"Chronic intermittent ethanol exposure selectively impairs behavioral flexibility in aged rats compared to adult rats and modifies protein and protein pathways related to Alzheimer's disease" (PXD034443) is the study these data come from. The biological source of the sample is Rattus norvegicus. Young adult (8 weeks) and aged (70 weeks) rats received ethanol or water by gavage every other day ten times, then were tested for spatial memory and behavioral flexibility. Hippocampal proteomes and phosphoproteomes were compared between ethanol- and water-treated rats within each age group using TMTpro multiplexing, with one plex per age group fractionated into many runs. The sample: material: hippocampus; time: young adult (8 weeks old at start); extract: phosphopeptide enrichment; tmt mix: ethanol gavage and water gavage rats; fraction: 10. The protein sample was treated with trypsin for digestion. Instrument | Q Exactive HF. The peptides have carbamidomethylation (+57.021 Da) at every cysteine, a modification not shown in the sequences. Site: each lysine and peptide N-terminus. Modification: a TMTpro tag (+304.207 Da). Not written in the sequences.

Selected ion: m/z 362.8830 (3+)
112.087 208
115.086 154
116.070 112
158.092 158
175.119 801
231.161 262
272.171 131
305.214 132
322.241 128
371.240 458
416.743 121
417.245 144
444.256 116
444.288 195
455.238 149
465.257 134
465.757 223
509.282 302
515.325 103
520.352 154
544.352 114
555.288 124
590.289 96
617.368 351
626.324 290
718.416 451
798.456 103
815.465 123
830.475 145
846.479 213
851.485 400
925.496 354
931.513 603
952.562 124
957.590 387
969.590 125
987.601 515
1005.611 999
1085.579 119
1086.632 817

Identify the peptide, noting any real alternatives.
RAEGPPR [99%]

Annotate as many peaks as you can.
mz,ion
112.087,imm. R-NH3
158.092,y(1)-NH3
175.119,y(1)
231.161,b(1)²⁺
272.171,y(2)
305.214,whole tag
515.325,b(2)-NH3
555.288,y(5)
626.324,y(6)
718.416,b(4)
815.465,b(5)
1086.632,parent